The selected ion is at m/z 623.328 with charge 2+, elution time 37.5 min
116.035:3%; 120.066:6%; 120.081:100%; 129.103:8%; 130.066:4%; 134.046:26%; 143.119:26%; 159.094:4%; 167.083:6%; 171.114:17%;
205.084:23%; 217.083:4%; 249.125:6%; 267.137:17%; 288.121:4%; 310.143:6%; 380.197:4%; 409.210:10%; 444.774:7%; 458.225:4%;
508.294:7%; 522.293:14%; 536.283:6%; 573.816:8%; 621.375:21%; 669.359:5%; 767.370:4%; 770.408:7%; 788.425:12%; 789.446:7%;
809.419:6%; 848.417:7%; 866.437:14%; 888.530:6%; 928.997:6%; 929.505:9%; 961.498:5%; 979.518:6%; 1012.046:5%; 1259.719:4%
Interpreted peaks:
m/z 120.066: y1
m/z 267.137: y2
m/z 788.425: y7
m/z 171.114: b2
m/z 458.225: b5
m/z 767.370: b8
m/z 866.437: b9
m/z 979.518: b10
m/z 249.125: y2-H2O
m/z 770.408: y7-H2O
m/z 848.417: b9-H2O
m/z 961.498: b10-H2O
m/z 143.119: a2
m/z 217.083: DT internal
m/z 288.121: ADT internal
m/z 310.143: PPD internal
m/z 409.210: PPDV internal
m/z 522.293: PPDVL internal
m/z 120.081: imm(F)
Best hit: AVADTPPDVLFT, probability 99%
Formula: C57H88N12O19 | Share of listed intensity explained: 61% | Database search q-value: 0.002 | Source protein: Iron-only hydrogenase maturation protein HydF (SAMN02745219_01261, A0A1M6ENH9) | Observed mass: 1244.641 Da | Peptide ends: one end was not made by the enzyme

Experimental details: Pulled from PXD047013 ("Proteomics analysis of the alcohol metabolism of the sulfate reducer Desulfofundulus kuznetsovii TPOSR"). Organism: Desulfofundulus sp. TPOSR. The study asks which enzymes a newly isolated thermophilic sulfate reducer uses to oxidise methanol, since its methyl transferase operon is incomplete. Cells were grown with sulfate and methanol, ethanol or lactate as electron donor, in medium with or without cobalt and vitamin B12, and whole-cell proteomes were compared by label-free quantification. Experimental condition: strain: TPOSR (DSM 110707); genome: GCF_011393055.1; material: cells; treatment: methanol (20 mM) as electron donor; time: mid-exponential phase. enzyme=trypsin. These are HCD spectra acquired on Orbitrap Exploris 480.